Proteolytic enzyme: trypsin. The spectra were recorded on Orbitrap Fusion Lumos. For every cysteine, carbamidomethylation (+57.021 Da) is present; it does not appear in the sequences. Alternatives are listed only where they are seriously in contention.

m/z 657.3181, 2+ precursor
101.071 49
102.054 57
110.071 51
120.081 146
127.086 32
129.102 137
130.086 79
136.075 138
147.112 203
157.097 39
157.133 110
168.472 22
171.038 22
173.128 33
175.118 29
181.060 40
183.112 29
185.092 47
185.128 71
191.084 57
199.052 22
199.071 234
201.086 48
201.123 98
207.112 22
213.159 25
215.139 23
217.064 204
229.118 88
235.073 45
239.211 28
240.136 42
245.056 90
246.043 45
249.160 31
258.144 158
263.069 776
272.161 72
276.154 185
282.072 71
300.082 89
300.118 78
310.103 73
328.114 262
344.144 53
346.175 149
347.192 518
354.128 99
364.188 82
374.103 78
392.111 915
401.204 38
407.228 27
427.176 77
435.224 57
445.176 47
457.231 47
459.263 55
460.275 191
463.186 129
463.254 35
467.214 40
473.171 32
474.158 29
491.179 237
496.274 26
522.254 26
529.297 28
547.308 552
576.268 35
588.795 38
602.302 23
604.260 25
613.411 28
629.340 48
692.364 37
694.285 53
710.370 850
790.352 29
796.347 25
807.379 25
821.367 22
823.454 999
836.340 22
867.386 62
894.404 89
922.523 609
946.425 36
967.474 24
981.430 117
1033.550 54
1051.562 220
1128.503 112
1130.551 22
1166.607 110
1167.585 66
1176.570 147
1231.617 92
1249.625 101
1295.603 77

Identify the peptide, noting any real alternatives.
1. M[+15.9949]DEVLYSIAEK: near certain, 99%

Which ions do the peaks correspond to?
823.454  y7
392.111  b3
710.370  y6
263.069  b2
922.523  y8
547.308  y5
347.192  y3
328.114  b3-CH4SO
491.179  b4
199.071  b2-CH4SO
1051.562  y9
147.112  y1
460.275  y4
276.154  y2
258.144  y2-H2O
346.175  int. LYS-H2O
136.075  imm. Y
129.102  y1-H2O
463.186  a4
157.133  int. IA-CO
201.123  int. SI
245.056  b2-H2O
229.118  int. EV
364.188  int. LYS
130.086  y1-NH3
374.103  b3-H2O
272.161  int. SIA
185.128  int. IA
435.224  int. YSIA
102.054  imm. E
1033.550  y9-H2O
344.144  int. DEV
201.086  int. AE
457.231  int. DEVL
235.073  a2
401.204  int. SIAE
692.364  y6-H2O
576.268  a5
463.254  int. VLYS
173.128  int. SI-CO
473.171  b4-H2O
183.112  int. SI-H2O
529.297  y5-H2O
213.159  int. VL
604.260  b5
836.340  b7-H2O

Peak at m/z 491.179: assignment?
The peak at m/z 491.179 comes from b4, that is, the first 4 residues (MDEV), charge 1+.

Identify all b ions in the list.
b2, b3, b4 and b5.

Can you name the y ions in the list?
y1, y2, y3, y4, y5, y6, y7, y8 and y9.

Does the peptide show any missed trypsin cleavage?
No missed cleavages.